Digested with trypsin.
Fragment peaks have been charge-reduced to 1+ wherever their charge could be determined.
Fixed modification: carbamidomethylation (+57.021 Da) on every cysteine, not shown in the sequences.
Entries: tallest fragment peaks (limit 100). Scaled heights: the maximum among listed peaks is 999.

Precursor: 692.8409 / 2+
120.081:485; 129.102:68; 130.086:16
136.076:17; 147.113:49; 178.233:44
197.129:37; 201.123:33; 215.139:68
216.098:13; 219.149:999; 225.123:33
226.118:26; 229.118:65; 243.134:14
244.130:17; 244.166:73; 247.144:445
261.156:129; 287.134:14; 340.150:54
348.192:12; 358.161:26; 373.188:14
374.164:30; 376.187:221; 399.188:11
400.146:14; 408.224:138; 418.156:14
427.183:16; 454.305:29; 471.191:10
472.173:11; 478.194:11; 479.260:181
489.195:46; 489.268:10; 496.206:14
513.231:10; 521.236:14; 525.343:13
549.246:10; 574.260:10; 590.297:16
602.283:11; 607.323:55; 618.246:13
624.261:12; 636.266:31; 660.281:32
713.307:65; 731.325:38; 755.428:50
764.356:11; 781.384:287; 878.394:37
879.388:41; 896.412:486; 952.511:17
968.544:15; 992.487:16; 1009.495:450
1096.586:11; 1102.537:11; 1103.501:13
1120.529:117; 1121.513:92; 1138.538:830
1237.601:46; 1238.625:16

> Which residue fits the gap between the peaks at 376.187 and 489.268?
The distance between the peaks is 113.081, which fits the residue mass of leucine or isoleucine (L/I), 113.084.

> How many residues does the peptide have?
The peptide has 12 residues.

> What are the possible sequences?
FVELDSSQAFNK
Match probability: 0.99

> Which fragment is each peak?
F immonium 120.081
y1-H2O 129.102
y1-NH3 130.086
y1 147.113
int VE-CO 201.123
int EL-CO 215.139
int SQ 216.098
a2 219.149
int EL-H2O 225.123
int VE 229.118
int EL 243.134
y2-NH3 244.130
b2 247.144
y2 261.156
int SQA 287.134
int ELD-H2O 340.150
a3 348.192
int ELD 358.161
int SSQA 374.164
b3 376.187
y3 408.224
int DSSQ 418.156
y4 479.260
b4 489.268
y5-NH3 590.297
y5 607.323
y7-NH3 764.356
y7 781.384
y8-H2O 878.394
y8-NH3 879.388
y8 896.412
y9 1009.495
y10-H2O 1120.529
y10-NH3 1121.513
y10 1138.538
y11 1237.601